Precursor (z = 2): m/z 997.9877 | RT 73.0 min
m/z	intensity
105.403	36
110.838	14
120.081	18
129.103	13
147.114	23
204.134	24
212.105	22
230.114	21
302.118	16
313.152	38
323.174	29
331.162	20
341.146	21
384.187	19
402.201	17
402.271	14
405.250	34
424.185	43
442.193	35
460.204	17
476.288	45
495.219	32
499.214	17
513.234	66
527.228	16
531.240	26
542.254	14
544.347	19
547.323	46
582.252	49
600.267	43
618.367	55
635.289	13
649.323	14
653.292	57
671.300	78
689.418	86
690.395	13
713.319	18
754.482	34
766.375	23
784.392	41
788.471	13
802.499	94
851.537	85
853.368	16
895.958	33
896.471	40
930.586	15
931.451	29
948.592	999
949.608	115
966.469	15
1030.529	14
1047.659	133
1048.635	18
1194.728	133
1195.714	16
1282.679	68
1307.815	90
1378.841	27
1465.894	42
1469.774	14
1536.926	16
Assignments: 147.114 y1 +K; 204.134 y2 +G; 1282.679 y11; 895.958 y15++; 302.118 b3 +M[+15.9949]GP; 527.228 b5 +PQ; 713.319 b6 +W; 129.103 y1-H2O; 120.081 immonium F
Possible identities:
- M[+15.9949]GPPQWPFSTQYELIGK	90%
PTMs: oxidation on M1 | Chemical formula: C93H135N21O26S | Calculated monoisotopic mass: 1993.9608 Da | Explained intensity: 7% | Bond coverage: 6 of 16 | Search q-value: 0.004 | From protein: Altered inheritance of mitochondria protein 46, mitochondrial (AIM46, P38885) | Location: 88-104

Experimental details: The sample comes from Saccharomyces cerevisiae. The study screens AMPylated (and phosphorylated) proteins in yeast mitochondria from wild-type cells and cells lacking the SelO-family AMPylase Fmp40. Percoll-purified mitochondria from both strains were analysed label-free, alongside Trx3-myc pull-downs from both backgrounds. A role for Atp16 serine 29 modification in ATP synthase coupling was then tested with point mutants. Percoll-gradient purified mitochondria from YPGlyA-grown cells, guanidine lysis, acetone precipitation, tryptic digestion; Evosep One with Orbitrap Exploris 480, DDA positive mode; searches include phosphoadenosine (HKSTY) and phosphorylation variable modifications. Recorded for this sample: material: mitochondria; genotype: wild type; method: Orbitrap Exploris 480, DDA positive mode. The peptides result from digestion with trypsin. Which fragmentation method? HCD.